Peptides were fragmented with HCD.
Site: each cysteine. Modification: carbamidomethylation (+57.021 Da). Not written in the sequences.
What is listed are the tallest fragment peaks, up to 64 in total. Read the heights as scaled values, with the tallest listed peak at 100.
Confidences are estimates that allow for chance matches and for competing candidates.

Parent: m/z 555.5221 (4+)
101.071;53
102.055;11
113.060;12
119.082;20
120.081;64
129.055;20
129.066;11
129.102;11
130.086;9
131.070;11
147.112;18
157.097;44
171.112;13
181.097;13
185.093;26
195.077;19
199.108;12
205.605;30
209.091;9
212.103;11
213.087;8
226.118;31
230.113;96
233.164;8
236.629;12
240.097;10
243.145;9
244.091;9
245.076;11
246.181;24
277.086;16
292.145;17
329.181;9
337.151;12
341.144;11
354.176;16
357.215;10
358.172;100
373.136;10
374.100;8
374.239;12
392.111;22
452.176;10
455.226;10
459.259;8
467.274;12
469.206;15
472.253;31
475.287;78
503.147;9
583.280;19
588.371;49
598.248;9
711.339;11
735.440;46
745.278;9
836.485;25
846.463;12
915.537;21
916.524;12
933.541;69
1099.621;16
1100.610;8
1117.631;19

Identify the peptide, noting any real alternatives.
1) TQQPQQDEM[+15.9949]PSPTFLTQVK | very strong

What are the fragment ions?
101.071 → immonium Q
102.055 → immonium E
120.081 → immonium F
129.102 → y1-H2O
130.086 → y1-NH3
147.112 → y1
157.097 → PS-CO internal
171.112 → PT-CO internal
181.097 → PT-H2O internal
185.093 → PS internal
199.108 → PT internal
212.103 → b2-H2O
213.087 → b2-NH3
226.118 → QP internal
230.113 → b2
244.091 → QD internal
245.076 → DE internal
246.181 → y2
277.086 → EM[+15.9949] internal
329.181 → TQV internal
341.144 → b3-NH3
354.176 → QQP internal
357.215 → y3-NH3
358.172 → b3
373.136 → QDE internal
374.100 → DEM[+15.9949]-H2O internal
374.239 → y3
392.111 → DEM[+15.9949] internal
455.226 → b4
459.259 → PTFL internal
467.274 → y8^2
469.206 → PQQD internal
475.287 → y4
583.280 → b5
588.371 → y5
598.248 → PQQDE internal
711.339 → b6
735.440 → y6
745.278 → PQQDEM[+15.9949] internal
836.485 → y7
915.537 → y8-H2O
933.541 → y8
1099.621 → y10-H2O
1117.631 → y10

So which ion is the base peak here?
For m/z 358.172, the assignment is b3: the first 3 residues (TQQ), charge 1+.

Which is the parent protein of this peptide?
Apolipoprotein C-II (APOC2, P02655), residues 23 to 41.

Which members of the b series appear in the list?
b2, b3, b4, b5 and b6.